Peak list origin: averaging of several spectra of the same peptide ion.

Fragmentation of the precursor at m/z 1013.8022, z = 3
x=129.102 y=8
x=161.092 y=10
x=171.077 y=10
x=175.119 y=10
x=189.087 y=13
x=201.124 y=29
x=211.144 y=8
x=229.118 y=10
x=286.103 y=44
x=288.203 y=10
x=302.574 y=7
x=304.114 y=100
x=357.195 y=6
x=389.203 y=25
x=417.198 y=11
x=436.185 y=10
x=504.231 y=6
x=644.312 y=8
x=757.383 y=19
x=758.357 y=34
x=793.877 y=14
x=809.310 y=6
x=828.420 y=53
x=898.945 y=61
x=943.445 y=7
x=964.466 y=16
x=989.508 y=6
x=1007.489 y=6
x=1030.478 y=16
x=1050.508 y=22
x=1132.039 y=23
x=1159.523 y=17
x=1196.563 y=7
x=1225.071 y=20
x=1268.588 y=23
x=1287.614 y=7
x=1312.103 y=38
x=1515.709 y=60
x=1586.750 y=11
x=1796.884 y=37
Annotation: 304.114: b3; 898.945: y16 2+; 1515.709: y13; 828.420: y7; 286.103: b3-H2O; 1796.884: y16; 758.357: y13 2+; 201.124: internal IS; 389.203: a4; 1268.588: y23 2+; 1132.039: y20 2+; 1050.508: y19 2+; 1225.071: y22 2+; 757.383: y6; 1159.523: y10; 1030.478: y9; 964.466: y17 2+; 793.877: y14 2+; 189.087: b2; 417.198: b4; 1586.750: y14; 161.092: a2; 288.203: y2; 171.077: b2-H2O; 175.119: y1; 229.118: internal DI; 644.312: y11 2+; 211.144: internal PL; 1196.563: y21 2+; 1287.614: y11; 943.445: y8; 504.231: b5; 357.195: internal PMK
Best hit: TSDISSGEYATMPLAPMKESDAPNEELR
Reliability: high, 99%
PTMs: none; Molecular formula: C127H203N33O49S2; Calculated mass: 3038.3849 Da; Intensity explained: 90%

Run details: Material from Escherichia coli was analysed. Ions fragmented via HCD.